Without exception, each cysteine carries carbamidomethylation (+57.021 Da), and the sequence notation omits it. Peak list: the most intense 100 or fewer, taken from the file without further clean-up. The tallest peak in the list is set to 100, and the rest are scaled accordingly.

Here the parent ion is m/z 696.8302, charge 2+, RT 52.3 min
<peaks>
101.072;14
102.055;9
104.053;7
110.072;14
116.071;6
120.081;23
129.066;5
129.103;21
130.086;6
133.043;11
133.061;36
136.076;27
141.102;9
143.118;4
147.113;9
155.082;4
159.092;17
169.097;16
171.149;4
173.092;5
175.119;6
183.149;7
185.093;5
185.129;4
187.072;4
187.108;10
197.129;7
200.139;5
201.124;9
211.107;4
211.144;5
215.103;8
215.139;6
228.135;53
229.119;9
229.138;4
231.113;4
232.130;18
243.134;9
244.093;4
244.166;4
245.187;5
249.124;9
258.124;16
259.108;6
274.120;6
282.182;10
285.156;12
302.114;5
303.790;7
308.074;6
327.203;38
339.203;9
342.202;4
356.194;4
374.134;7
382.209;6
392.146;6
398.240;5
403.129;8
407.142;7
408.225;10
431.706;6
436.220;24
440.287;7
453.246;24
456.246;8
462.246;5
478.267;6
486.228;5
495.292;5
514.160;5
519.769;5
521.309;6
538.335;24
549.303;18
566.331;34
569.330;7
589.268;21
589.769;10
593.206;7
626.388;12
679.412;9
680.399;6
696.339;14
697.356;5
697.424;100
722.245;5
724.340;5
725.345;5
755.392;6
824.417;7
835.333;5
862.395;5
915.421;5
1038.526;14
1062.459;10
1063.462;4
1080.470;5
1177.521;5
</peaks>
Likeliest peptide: INVLEGECM(+15.99)VVN (confident, 99%)
Modifications: oxidation on M9; Molecular formula: C57H97N15O21S2; Calculated monoisotopic mass: 1391.6425 Da; Precursor error: +2.4 ppm; Intensity explained: 23%; Bonds covered: 9 of 11; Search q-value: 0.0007; Protein match: Major antigen-like (LOC116302485, A0A6P8ILG1); Residues: 810-821; Neutral mass: 1391.646 Da; Specificity: one end was not made by the enzyme
Annotation:
Imm-E: 102.055
Imm-M: 104.053
Imm-C(cam): 133.043
y1: 133.061
a2: 200.139
b2-NH3: 211.107
y2-NH3: 215.103
b2: 228.135
b2 iso1: 229.138
y2: 232.130
b3: 327.203
internal-VLE: 342.202
internal-CM(+15.99)V: 407.142
b4: 440.287
internal-NVLE: 456.246
b5: 569.330
b7: 755.392
b8: 915.421
b9: 1062.459
b9 iso1: 1063.462

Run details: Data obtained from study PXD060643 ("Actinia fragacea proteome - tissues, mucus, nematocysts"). The sample originates from Actinia fragacea. Experimental condition: extract: SDT buffer protein extract, trypsin digest. Digestion enzyme: trypsin. Instrument = Q Exactive HF; fragmentation = HCD.